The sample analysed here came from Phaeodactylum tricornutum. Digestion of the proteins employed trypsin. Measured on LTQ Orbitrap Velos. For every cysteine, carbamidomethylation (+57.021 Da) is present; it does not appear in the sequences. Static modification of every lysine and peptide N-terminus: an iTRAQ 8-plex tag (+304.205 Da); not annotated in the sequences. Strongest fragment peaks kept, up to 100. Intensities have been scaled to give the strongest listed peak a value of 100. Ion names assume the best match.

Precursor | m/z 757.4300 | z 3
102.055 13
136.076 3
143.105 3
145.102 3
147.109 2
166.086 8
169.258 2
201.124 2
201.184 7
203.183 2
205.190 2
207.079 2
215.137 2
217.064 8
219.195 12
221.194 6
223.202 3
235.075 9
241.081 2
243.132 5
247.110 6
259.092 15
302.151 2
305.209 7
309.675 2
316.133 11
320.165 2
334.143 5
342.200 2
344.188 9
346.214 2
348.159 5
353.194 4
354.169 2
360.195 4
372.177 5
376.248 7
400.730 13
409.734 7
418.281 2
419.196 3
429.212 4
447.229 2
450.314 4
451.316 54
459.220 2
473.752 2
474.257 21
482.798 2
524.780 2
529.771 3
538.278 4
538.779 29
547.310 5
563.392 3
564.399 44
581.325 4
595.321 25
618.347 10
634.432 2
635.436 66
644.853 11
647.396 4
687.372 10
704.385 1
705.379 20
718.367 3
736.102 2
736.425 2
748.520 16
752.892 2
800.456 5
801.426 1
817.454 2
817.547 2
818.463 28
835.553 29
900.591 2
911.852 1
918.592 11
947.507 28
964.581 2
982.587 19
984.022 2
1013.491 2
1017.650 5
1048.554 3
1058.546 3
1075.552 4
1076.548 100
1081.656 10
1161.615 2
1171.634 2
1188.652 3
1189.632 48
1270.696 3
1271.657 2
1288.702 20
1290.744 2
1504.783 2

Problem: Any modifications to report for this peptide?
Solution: Yes, as follows: oxidation on M11.

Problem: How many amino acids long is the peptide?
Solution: It contains 16 residues.

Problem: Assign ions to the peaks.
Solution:
mz,ion
451.316,y1 +K
564.399,y2 +L
635.436,y3 +A
748.520,y4 +L
835.553,y5 +S
418.281,y5^2+
982.587,y6 +M[+15.9949]
1081.656,y7 +V
376.248,b1 +A
547.310,b3 +GN
618.347,b4 +A
705.379,b5 +S
818.463,b6 +L
947.507,b7 +E
1076.548,b8 +E
1189.632,b9 +I
1288.702,b10 +V
817.547,y5-H2O
918.592,y6-CH4SO
964.581,y6-H2O
1017.650,y7-CH4SO
687.372,b5-H2O
800.456,b6-H2O
1058.546,b8-H2O
1270.696,b10-H2O
1048.554,a8
736.102,p-CH4SO^3+
201.124,internal SL
207.079,internal M[+15.9949]S-CO
215.137,internal LE-CO
217.064,internal M[+15.9949]S-H2O
235.075,internal M[+15.9949]S
241.081,internal EE-H2O
243.132,internal LE
247.110,internal VM[+15.9949]
259.092,internal EE
316.133,internal VM[+15.9949]S-H2O
334.143,internal VM[+15.9949]S
342.200,internal EIV
348.159,internal M[+15.9949]SL
360.195,internal IVM[+15.9949]
372.177,internal LEE
419.196,internal M[+15.9949]SLA
102.055,imm. E
305.209,tag ion

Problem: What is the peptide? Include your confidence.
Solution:
  AGNASLEEIVM[+15.9949]SLALK (confident)

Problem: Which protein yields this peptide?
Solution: 2-isopropylmalate synthase (PTTT1_LOCUS46617, A0A8J9SG73), residues 330 to 345.

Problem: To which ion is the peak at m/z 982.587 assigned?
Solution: The ion y6 gives the peak at m/z 982.587; it corresponds to the last 6 residues (MSLALK), charge 1+.

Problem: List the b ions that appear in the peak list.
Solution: b1, b3, b4, b5, b6, b7, b8, b9 and b10.